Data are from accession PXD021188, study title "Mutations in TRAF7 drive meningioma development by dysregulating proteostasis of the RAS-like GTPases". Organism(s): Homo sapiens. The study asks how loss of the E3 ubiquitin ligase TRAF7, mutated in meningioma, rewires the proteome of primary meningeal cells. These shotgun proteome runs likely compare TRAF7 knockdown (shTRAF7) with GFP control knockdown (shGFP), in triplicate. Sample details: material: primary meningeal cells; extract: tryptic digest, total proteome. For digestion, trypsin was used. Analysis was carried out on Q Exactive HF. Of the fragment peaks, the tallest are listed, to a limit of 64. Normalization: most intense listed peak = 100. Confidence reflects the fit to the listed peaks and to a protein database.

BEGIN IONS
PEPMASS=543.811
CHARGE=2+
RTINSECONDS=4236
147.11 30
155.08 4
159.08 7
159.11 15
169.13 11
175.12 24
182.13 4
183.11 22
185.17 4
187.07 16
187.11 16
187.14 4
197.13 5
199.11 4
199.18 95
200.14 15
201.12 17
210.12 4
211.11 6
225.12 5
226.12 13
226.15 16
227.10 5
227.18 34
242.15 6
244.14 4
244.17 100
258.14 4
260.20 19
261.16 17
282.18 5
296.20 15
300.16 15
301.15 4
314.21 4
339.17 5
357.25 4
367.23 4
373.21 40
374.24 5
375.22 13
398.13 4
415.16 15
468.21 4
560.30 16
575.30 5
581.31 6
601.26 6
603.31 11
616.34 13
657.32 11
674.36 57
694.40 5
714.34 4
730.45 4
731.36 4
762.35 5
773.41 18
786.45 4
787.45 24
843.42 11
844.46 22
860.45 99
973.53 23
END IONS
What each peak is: y1 +K at 147.11; y2 +L at 260.20; y3 +D at 375.22; y5 +GQ at 560.30; y7 +VN at 773.41; y8 +S at 860.45; y9 +L at 973.53; b2 +IL at 227.18; b3 +S at 314.21; y6-NH3 at 657.32; y8-NH3 at 843.42; b3-H2O at 296.20; a2 at 199.18; internal SV-CO at 159.11; internal LS-H2O at 183.11; internal SV at 187.11; internal LS at 201.12; internal SVN at 301.15; internal NGQD at 415.16
Top hit: ILSVNGQDLK
Confidence in the match: 0.99
PTMs: none
Formula: C47H83N13O16
Share of listed intensity explained: 47%
Bond coverage: 7 of 9
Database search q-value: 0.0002
From protein: Synaptojanin-2-binding protein (SYNJ2BP, P57105)
Residues: 65-74
Order taken from the database: V4-N5, G6-Q7